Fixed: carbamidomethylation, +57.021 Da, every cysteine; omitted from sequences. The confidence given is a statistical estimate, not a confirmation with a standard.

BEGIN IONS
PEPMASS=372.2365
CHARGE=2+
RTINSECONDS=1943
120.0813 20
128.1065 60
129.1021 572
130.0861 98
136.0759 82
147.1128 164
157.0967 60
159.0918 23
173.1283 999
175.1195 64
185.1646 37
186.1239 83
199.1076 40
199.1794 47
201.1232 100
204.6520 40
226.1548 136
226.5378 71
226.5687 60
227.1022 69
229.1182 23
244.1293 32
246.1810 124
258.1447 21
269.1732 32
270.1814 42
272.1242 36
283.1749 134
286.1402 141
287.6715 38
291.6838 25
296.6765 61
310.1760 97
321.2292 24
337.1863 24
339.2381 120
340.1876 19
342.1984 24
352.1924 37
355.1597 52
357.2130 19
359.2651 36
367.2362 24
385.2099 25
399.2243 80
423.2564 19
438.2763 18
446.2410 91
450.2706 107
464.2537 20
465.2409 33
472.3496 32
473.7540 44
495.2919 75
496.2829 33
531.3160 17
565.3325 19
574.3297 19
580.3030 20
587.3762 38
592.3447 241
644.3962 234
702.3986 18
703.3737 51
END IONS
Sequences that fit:
1. VGDIIVK 99%
Modified residues: none
Elemental formula: C34H62N8O10
Theoretical neutral mass: 742.4589 Da
Explained intensity: 32%
Backbone bonds with an ion: 6 of 6
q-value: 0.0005
Source protein: Pyruvate, phosphate dikinase (Ferpe_0884, H9UBV4)
Location: 490-496
Order not fixed by the main ion series: none
Annotation:
129.1021	a2
130.0861	y1-NH3
147.1128	y1
157.0967	b2
244.1293	a3
246.1810	y2
272.1242	b3
286.1402	GDI internal
357.2130	a4
359.2651	y3
385.2099	b4
399.2243	GDII internal
472.3496	y4
587.3762	y5
644.3962	y6

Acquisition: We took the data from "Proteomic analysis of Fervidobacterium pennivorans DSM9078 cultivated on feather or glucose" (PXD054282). Sample origin: Fervidobacterium pennivorans DSM 9078. The proteins underwent trypsin digestion. The mass spectrometer was Orbitrap Exploris 480.